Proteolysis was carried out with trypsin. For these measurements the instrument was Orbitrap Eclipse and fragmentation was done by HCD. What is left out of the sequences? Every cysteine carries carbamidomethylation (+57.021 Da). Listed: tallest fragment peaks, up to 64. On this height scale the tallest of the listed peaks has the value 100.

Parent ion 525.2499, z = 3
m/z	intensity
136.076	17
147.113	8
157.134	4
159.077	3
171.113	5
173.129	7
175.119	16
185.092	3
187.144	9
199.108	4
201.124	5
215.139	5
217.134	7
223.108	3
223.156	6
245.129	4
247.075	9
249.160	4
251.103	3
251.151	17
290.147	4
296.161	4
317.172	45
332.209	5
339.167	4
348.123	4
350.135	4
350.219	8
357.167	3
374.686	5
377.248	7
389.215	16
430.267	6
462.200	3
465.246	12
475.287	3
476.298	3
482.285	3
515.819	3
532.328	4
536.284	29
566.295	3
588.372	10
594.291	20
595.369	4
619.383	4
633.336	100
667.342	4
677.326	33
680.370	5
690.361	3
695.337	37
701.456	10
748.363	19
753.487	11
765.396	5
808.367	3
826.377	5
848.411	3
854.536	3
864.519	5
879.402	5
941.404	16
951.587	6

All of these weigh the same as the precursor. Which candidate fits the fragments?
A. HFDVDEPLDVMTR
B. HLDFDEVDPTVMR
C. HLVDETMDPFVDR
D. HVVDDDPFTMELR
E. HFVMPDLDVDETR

C, HLVDETMDPFVDR. Per candidate, the matched b and y ions number 1 for A, 2 for B, 16 for C, 1 for D and 1 for E.

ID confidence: 99%
Fragment matches: y1 at 175.119, y2 at 290.147, y3 at 389.215, y4 at 536.284, y5 at 633.336, y5++ at 317.172, y6 at 748.363, y6++ at 374.686, y7 at 879.402, b2 at 251.151, b3 at 350.219, b4 at 465.246, b5 at 594.291, b6 at 695.337, b7 at 826.377, b8 at 941.404, b3-H2O at 332.209, b6-H2O at 677.326, b6-H2O++ at 339.167, b7-H2O at 808.367, b8-H2O++ at 462.200, a2 at 223.156, a5 at 566.295, a6 at 667.342, internal-PF-CO at 217.134, internal-PF at 245.129, internal-MD at 247.075, internal-TMD at 348.123